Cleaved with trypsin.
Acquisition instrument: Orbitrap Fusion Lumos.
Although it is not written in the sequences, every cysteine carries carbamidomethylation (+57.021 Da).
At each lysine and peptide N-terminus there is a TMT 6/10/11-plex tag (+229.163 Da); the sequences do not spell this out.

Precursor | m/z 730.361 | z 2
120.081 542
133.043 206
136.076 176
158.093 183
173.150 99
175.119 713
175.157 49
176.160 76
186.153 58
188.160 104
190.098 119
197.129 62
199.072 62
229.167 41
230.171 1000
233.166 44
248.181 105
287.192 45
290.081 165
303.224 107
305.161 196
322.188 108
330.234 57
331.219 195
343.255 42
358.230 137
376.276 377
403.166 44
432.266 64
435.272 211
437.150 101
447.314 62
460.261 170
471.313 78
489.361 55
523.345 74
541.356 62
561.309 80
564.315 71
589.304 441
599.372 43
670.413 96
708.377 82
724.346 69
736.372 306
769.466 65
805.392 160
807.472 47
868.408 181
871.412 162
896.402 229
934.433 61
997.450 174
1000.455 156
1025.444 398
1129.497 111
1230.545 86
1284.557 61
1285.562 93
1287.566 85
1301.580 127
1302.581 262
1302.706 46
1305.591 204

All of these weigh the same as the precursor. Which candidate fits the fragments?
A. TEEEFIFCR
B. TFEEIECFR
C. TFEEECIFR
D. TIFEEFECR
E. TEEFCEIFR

E fits best.

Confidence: near certain
Assigned peaks: imm(F) = 120.081; imm(C(cam)) = 133.043; y1-NH3 = 158.093; y1 = 175.119; tag ion = 230.171; internal-CE = 290.081; a1 = 303.224; y2-NH3 = 305.161; y2 = 322.188; b1 = 331.219; internal-CEI = 403.166; a2 = 432.266; y3 = 435.272; internal-EFC = 437.150; b2 = 460.261; a3 = 561.309; y4 = 564.315; b3 = 589.304; a4 = 708.377; y5 = 724.346; b4 = 736.372; a5 = 868.408; y6 = 871.412; b5 = 896.402; a6 = 997.450; y7 = 1000.455; b6 = 1025.444; y8 = 1129.497